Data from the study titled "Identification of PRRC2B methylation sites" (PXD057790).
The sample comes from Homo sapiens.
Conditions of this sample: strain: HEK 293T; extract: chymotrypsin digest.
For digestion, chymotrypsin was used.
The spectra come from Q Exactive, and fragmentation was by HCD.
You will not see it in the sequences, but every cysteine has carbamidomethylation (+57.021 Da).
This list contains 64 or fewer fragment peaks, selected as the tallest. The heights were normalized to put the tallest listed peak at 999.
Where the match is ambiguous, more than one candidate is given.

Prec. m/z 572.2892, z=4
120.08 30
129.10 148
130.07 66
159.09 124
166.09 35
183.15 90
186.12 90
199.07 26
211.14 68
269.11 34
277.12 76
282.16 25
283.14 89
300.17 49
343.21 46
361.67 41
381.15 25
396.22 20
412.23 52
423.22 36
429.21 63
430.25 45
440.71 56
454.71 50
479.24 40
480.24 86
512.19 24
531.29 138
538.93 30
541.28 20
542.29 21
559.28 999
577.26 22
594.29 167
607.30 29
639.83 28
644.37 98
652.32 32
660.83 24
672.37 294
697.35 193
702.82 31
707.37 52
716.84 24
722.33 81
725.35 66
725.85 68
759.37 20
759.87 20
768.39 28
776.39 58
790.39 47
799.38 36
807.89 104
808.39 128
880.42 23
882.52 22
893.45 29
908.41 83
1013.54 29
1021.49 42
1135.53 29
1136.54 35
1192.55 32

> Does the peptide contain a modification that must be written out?
Modifications to report: none.

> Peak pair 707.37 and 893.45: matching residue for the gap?
For a gap of 186.08, the match is tryptophan (W), with residue mass 186.08.

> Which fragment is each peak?
b(5)	559.28
b(6)	672.37
b(12)^2+	697.35
y(5)	594.29
a(5)	531.29
y(13)^2+ M+1	808.39
W immonium	159.09
y(13)^2+	807.89
a(6)	644.37
internal-GK	186.12
internal-LP-CO	183.15
y(4)	480.24
internal-PIMHQD	722.33
y(2)-H2O	277.12
internal-LP	211.14
internal-NGKE	429.21
b(4)-H2O	412.23
y(6)	707.37
internal-NGK	300.17
b(13)^2+	790.39
b(3)	343.21
internal-PIMH	479.24
y(3)	423.22
y(13)-NH3^2+	799.38
y(9)	1136.54
y(1)	166.09
internal-MH	269.11
y(11)^2+	702.82
y(13)^3+	538.93
F immonium	120.08
internal-PIMHQ	607.30
b(9)	1013.54
y(7)	893.45
b(11)^2+	639.83
internal-HQD	381.15
internal-MHQD	512.19
y(5)-NH3	577.26
y(12)^2+ M+1	759.87
b(5)-H2O	541.28
y(12)^2+	759.37

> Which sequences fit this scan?
RSVSELPIMHQDWLNGKEF (very strong, 99%)

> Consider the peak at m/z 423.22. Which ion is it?
You are looking at y(3) at m/z 423.22, which corresponds to the last 3 residues (KEF), charge 1+.

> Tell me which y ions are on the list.
y1, y3, y4, y5, y6, y7, y9, y11, y12 and y13.

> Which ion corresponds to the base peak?
Peak at m/z 559.28, assigned b(5): the first 5 residues (RSVSE), charge 1+.

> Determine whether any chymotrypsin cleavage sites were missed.
After W13 and L14; 2 in total.